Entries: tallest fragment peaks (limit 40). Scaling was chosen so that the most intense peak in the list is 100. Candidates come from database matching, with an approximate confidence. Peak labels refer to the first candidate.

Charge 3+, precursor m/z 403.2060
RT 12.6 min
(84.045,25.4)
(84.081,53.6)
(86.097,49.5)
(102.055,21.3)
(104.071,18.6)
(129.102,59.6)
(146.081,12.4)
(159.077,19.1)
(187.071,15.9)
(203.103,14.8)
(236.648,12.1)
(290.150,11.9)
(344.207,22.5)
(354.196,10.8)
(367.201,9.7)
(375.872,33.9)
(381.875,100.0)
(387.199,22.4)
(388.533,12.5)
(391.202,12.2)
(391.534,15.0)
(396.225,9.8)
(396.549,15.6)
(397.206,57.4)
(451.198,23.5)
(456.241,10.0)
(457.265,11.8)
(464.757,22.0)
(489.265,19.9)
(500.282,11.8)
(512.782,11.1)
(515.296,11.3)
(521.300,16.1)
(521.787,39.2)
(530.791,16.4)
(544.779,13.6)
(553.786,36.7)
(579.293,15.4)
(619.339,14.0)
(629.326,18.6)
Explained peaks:
y3 +ERM(ox) 451.198
y4 +K 579.293
y4^2+ 290.150
y7^2+ +RIE 489.265
y8^2+ +E 553.786
b3 +TER 387.199
b4 +I 500.282
b5 +E 629.326
b8^2+ +KER 521.787
y4-CH4SO 515.296
y7-CH4SO^2+ 457.265
y8-H2O^2+ 544.779
b8-H2O^2+ 512.782
a2 203.103
precursor-CH4SO^3+ 381.875
precursor-H2O^3+ 397.206
imm(E-H2O) 84.045
imm(K-NH3) 84.081
imm(L/I) 86.097
imm(E) 102.055
Peptide candidates: {"TERIEKERM(ox)": "good"}
PTMs: oxidation on M9
Calculated monoisotopic mass: 1206.6027 Da
Error: -5.4 ppm
Matched intensity: 61%
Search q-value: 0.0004
Source protein: SWI/SNF-related matrix-associated actin-dependent regulator of chromatin subfamily A member 2 (SMARCA2, P51531)
Residues: 495-503

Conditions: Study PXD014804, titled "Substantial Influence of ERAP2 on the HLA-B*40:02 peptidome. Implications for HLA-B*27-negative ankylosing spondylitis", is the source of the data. Organism(s): Homo sapiens. The study asks how the aminopeptidase ERAP2 shapes the peptide repertoire presented by HLA-B*40:02, an MHC class I allele linked to ankylosing spondylitis. HLA-B*40:02-bound peptides from wild-type and CRISPR ERAP2-knockout C1R-B*40:02 transfectant cells were compared by label-free quantitative LC-MS/MS, with three independent preparations per cell line. Recorded for this sample: strain: HMy2.C1R transfected with HLA-B*40:02; material: B lymphoblastoid cells; extract: HLA class I-bound peptides (W6/32 immunoaffinity, acid elution). The analysis was done without digesting the sample with a protease. MS instrument: Q Exactive | fragmentation: HCD.